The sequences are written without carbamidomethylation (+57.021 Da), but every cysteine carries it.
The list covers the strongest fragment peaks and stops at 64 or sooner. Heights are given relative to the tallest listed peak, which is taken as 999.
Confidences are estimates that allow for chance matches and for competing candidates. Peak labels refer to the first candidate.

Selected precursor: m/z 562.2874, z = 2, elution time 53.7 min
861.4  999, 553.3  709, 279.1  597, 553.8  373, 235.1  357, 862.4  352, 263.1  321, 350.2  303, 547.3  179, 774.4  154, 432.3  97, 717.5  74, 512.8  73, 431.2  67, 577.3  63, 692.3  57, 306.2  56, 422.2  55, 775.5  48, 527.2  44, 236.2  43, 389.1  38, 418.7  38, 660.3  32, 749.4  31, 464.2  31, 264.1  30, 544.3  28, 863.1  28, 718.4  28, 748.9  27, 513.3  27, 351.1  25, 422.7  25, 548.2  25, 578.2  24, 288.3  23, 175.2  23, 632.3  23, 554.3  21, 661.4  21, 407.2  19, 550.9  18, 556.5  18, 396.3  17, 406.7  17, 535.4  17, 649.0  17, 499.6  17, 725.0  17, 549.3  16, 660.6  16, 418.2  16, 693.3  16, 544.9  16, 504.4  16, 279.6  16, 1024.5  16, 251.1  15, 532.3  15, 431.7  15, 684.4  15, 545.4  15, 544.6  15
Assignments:
175.2 → y1
235.1 → a2
263.1 → b2
288.3 → y2
350.2 → b3
351.1 → b3 13C
389.1 → b4-H2O
431.2 → y9++
432.3 → y4
464.2 → b5
512.8 → y10++
547.3 → y5
548.2 → y5 13C
553.3 → parent-H2O++
577.3 → b6
578.2 → b6 13C
692.3 → b7
693.3 → b7 13C
717.5 → y7
718.4 → y7 13C
749.4 → b8
774.4 → y8
775.5 → y8 13C
861.4 → y9
862.4 → y9 13C
Candidate peptides:
1. VYSGGLDGSIR - 99%
Modifications: none
Elemental formula: C48H78N14O17
Precursor mass error: -5.9 ppm
Explained intensity: 69%
Bonds covered: 10 of 10
From protein: Uncharacterized protein (AB1Y20_012705, A0AB34IJG7)
Position in protein: 202-212
Taxon: Prymnesium parvum
Precursor neutral mass: 1122.560 Da
Order not shown by the fragments: none

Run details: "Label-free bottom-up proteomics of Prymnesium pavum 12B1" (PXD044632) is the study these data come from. Taxon: Prymnesium parvum. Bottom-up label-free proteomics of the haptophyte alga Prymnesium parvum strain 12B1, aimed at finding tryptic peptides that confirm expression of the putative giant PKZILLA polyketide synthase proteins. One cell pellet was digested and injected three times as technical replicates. Lyophilized cells lysed in urea/SDS buffer, sonicated, reduced (DTT), alkylated (IAA), trypsin digested; nanoLC C18 (150 mm) 183-min gradient, Orbitrap Fusion positive mode, data-dependent HCD with ion-trap MS2. Conditions of this sample: strain: 12B1; material: lyophilized cell pellet; extract: tryptic peptides (urea/SDS lysate). Digested with trypsin. Mass spectrometer Orbitrap Fusion, fragmentation CID. Fragment m/z values are accurate only to about 0.5.